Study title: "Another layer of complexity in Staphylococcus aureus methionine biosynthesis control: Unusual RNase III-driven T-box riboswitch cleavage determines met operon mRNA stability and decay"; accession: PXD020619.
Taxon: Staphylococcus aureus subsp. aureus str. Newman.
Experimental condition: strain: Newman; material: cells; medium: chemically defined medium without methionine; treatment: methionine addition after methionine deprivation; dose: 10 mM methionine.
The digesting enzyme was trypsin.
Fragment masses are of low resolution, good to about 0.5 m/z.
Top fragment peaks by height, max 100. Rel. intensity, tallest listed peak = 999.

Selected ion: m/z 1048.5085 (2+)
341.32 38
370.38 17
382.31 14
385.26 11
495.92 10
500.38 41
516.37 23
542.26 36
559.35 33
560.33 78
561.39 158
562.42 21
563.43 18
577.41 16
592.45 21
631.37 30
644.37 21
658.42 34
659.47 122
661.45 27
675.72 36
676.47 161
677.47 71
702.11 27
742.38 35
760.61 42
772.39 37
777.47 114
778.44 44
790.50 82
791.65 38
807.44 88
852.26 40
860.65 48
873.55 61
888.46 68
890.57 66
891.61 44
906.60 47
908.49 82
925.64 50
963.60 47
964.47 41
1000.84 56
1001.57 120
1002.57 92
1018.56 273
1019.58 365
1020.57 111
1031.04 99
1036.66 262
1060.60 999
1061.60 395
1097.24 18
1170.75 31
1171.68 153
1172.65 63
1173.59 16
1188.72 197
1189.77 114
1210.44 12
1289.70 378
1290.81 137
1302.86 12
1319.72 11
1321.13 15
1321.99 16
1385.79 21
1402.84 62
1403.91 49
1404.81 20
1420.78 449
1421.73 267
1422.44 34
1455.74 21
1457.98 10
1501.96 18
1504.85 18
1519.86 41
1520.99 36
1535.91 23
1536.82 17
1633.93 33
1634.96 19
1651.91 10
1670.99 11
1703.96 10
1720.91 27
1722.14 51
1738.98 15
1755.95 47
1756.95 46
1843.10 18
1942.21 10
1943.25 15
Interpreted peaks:
341.32 → y3
561.39 → y5
777.47 → y7
906.60 → y8
963.60 → y9
1060.60 → y10
1188.72 → y11
1289.70 → y12
1420.78 → y13
1519.86 → y14
1633.93 → y15
1720.91 → y16
577.41 → b5
807.44 → b7
908.49 → b8
1036.66 → b9
1319.72 → b12
1535.91 → b14
1755.95 → b16
888.46 → y8-H2O
1170.75 → y11-H2O
1171.68 → y11-NH3
559.35 → b5-H2O
560.33 → b5-NH3
659.47 → b6-NH3
790.50 → b7-NH3
890.57 → b8-H2O
1018.56 → b9-H2O
1019.58 → b9-NH3
676.47 → y6 or b6
562.42 → y5+i
778.44 → y7+i
791.65 → b7-NH3+i
1020.57 → b9-NH3+i
1061.60 → y10+i
1189.77 → y11+i
1290.81 → y12+i
1421.73 → y13+i
1520.99 → y14+i
1536.82 → b14+i
1634.96 → y15+i
1756.95 → b16+i
Proposed sequence: LYVSNVMTQPGETDGYSVK[Label:13C(6)15N(2)] (0.99)
Formula: C85[13C]6H142N20[15N]2O32S | Mass error: +0.1 ppm | Taxon: Staphylococcus aureus | Stretches of unproven order: L1-V3, T13-D14, G15-Y16, S17-K19